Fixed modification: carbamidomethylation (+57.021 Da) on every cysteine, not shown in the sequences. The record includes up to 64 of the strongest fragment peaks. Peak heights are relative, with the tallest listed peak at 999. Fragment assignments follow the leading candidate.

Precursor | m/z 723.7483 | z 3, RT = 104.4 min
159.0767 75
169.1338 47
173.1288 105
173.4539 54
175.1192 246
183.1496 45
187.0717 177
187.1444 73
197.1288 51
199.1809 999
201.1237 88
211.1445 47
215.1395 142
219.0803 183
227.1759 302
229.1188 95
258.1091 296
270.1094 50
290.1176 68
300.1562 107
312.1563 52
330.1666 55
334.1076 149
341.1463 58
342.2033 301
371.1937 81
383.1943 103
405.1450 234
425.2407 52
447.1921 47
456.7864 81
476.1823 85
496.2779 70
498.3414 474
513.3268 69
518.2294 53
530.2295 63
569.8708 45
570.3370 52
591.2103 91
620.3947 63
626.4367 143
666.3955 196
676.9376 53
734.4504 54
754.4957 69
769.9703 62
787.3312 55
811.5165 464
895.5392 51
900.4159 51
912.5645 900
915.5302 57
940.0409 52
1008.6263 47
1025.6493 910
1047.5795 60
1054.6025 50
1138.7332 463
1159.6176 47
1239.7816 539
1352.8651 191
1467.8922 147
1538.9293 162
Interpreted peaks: y1 +R at 175.1192, y4 +PLL at 498.3414, y5 +K at 626.4367, y6 +Q at 754.4957, y7 +G at 811.5165, y8 +T at 912.5645, y8 2+ at 456.7864, y9 +I at 1025.6493, y9 2+ at 513.3268, y10 +I at 1138.7332, y10 2+ at 569.8708, y11 +T at 1239.7816, y11 2+ at 620.3947, y12 +L at 1352.8651, y12 2+ at 676.9376, y13 +D at 1467.8922, y13 2+ at 734.4504, y14 +A at 1538.9293, y14 2+ at 769.9703, b2 +LI at 227.1759, b3 +D at 342.2033, y8-NH3 at 895.5392, y9-NH3 at 1008.6263, a2 at 199.1809, TG internal at 159.0767, PL-CO internal at 183.1496, DA internal at 187.0717, LT-CO internal at 187.1444, LT-H2O internal at 197.1288, ID-CO internal at 201.1237, PL internal at 211.1445, LT internal at 215.1395, AM(ox) internal at 219.0803, ID internal at 229.1188, DAA internal at 258.1091, AAM(ox) internal at 290.1176, IDA internal at 300.1562, DLT-H2O internal at 312.1563, DLT internal at 330.1666, M(ox)AD internal at 334.1076, IDAA internal at 371.1937, DAAM(ox) internal at 405.1450, M(ox)ADL internal at 447.1921
Sequence: LIDAAM(ox)ADLTIITGQKPLLR
Est. probability: 0.99
Formula: C96H169N25O29S
Explained intensity: 86%
Order taken from the database: A4-M6, P17-L19

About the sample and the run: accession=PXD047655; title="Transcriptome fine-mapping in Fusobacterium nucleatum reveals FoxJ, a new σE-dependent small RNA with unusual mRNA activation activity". The sample derives from Fusobacterium nucleatum subsp. nucleatum ATCC 23726. Sample conditions: strain: ATCC 23726; material: cells; genome: NZ_CP028109.1. The proteins had been digested by trypsin. Instrument used: Orbitrap Fusion. Fragmentation used: HCD.